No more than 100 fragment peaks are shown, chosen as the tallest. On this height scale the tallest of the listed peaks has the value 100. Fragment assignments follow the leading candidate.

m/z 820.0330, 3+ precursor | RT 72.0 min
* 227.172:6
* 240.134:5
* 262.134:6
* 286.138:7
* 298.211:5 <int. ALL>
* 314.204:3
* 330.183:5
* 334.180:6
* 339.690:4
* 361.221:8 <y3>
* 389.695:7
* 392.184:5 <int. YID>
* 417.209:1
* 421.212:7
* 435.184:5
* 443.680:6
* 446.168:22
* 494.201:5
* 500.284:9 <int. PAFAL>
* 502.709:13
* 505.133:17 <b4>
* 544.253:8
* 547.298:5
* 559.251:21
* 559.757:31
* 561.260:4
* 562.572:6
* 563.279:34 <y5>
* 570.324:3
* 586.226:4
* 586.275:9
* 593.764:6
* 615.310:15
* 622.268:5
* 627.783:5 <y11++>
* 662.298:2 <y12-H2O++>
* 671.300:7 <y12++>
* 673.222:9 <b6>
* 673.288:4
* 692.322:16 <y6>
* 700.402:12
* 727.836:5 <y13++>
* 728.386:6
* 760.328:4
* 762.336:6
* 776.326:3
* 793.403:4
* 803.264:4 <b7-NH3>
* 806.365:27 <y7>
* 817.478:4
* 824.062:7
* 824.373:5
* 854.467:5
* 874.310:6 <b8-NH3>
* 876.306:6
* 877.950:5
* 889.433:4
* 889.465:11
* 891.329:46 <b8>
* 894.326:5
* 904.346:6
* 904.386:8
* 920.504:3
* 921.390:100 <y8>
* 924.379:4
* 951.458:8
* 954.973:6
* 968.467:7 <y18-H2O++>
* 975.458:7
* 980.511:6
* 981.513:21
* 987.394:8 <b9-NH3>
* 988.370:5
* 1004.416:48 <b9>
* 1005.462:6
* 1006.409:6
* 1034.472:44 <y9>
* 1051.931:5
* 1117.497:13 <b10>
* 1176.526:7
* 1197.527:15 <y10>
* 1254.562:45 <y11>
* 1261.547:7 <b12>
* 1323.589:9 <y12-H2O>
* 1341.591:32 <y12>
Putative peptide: NDC[+57.0215]DPAFALLSGYIDNEDSSVR (0.99)
Modified residues: carbamidomethylation on C3
Formula: C103H156N28O40S
Calculated monoisotopic mass: 2457.0754 Da
Error: +0.7 ppm
Intensity explained: 56%
Cleavages seen: 13 of 21
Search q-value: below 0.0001
Observed mass: 2457.077 Da

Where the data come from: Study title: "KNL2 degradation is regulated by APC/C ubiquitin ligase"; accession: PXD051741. Sample species: Arabidopsis thaliana. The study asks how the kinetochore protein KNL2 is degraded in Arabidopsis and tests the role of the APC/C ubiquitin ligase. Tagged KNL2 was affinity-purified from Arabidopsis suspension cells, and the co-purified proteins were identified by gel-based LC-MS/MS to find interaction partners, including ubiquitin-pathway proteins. Conditions of this sample: extract: IgG bead affinity purification, in-gel tryptic digest. The peptides result from digestion with trypsin. Data acquired on maXis.